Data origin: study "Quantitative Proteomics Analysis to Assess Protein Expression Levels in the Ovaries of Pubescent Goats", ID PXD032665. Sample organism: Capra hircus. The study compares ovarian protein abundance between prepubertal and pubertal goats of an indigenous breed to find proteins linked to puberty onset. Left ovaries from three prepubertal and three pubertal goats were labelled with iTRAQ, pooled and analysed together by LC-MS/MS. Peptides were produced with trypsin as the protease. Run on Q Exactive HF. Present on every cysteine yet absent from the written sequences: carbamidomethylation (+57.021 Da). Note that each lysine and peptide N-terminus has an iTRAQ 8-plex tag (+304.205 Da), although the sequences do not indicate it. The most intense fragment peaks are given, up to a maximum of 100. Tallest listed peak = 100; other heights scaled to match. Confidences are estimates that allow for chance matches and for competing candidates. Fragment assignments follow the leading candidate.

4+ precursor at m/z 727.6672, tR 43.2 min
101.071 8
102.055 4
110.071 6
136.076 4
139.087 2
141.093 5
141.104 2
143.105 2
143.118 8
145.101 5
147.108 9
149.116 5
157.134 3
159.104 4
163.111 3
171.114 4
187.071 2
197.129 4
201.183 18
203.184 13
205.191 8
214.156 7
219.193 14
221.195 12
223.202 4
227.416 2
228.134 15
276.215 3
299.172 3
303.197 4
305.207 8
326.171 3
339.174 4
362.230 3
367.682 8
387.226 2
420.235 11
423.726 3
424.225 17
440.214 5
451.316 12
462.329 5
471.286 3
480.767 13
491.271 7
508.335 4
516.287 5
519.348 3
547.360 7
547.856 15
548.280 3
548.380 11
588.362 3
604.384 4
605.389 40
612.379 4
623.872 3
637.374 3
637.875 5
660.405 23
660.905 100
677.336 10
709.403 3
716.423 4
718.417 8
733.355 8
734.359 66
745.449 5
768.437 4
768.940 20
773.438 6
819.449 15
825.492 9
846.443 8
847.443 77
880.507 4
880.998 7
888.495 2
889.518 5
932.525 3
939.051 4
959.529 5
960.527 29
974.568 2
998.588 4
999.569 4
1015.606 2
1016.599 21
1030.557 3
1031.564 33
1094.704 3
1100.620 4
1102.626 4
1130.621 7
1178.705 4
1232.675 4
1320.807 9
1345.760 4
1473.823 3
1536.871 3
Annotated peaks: no assignments
Match: no reliable match
Observed mass: 2906.640 Da